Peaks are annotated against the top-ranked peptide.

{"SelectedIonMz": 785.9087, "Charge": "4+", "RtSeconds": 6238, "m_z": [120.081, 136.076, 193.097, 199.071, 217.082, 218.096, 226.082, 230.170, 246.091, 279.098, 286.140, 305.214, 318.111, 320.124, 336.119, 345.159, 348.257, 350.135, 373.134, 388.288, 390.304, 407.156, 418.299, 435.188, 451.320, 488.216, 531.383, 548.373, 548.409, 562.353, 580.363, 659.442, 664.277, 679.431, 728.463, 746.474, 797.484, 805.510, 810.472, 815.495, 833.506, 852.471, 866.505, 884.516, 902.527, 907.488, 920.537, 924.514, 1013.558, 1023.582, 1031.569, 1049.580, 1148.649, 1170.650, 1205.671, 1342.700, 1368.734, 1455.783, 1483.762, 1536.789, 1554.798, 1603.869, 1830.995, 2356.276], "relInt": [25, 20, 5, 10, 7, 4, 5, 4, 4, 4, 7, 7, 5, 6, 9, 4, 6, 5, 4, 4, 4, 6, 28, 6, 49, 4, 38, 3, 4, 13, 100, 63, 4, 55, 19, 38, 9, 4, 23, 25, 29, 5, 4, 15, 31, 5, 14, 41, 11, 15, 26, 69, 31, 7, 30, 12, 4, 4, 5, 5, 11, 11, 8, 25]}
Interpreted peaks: 451.320 y1 +K[TMTpro], 580.363 y2 +E, 679.431 y3 +V, 810.472 y4 +M, 924.514 y5 +N, 1023.582 y6 +V, 1170.650 y7 +F, 1342.700 y9 +GD, 1455.783 y10 +L, 418.299 b1 +[TMTpro]-I, 531.383 b2 +L, 659.442 b3 +Q, 746.474 b4 +S, 833.506 b5 +S, 920.537 b6 +S, 1049.580 b7 +E, 1148.649 b8 +V, 1205.671 b9 +G, 1368.734 b10 +Y, 1483.762 b11 +D, 1554.798 b12 +A, 562.353 y2-H2O, 907.488 y5-NH3, 728.463 b4-H2O, 815.495 b5-H2O, 902.527 b6-H2O, 1031.569 b7-H2O, 1536.789 b12-H2O, 390.304 a1, 805.510 a5, 199.071 SE-H2O internal, 217.082 SE internal, 218.096 NM-CO internal, 246.091 NM internal, 279.098 YD internal, 286.140 EVG internal, 318.111 DAM internal, 320.124 GDF internal, 336.119 GYD internal, 345.159 VNM internal, 350.135 YDA internal, 407.156 GYDA internal, 435.188 VGYD internal, 120.081 immonium F, 136.076 immonium Y, 305.214 whole tag
Best match: [TMTpro]-ILQSSSEVGYDAMLGDFVNMVEK[TMTpro] (0.99)
Modified residues: a TMTpro tag on the N-terminus and a TMTpro tag on K23
Calculated monoisotopic mass: 3139.6067 Da
Mass error: -0.3 ppm
Bonds covered: 21 of 22
Neutral mass: 3139.606 Da
Residues the ladder does not order: G15-D16

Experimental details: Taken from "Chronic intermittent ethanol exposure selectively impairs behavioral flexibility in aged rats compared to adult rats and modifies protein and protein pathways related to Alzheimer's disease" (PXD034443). This one is from Rattus norvegicus. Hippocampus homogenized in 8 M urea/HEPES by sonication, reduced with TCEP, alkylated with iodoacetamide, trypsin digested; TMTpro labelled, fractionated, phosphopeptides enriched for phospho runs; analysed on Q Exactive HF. Enzyme: trypsin. The spectra were recorded on Q Exactive HF.